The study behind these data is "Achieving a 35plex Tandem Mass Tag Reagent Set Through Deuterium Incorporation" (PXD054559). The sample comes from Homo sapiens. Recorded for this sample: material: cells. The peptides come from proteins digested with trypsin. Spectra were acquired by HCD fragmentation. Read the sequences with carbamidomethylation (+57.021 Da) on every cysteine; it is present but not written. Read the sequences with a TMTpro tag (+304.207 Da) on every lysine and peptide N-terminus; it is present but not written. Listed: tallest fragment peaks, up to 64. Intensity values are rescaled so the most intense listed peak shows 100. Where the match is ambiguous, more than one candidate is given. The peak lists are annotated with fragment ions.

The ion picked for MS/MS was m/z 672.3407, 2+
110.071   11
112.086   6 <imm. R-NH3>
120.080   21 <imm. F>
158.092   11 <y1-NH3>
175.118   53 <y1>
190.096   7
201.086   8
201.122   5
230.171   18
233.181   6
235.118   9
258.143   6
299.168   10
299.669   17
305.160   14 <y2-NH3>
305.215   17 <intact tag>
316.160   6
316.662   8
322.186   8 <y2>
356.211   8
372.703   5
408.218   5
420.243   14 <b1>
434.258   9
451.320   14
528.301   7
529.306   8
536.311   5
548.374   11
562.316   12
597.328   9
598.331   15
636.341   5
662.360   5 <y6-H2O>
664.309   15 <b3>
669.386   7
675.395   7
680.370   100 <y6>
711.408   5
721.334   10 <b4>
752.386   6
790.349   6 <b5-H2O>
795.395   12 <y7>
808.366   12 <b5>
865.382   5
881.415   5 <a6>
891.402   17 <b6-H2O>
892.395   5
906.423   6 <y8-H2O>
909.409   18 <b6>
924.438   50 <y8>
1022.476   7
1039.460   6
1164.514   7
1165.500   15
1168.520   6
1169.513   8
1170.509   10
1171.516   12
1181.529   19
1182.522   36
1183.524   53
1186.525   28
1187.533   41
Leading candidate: DEDGSTLFR (99%)
Modifications: only the fixed ones
Calculated monoisotopic mass: 1342.6689 Da
Precursor error: -1.6 ppm
Cleavages seen: 8 of 8
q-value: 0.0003
Taxon: Homo sapiens
Neutral mass: 1342.667 Da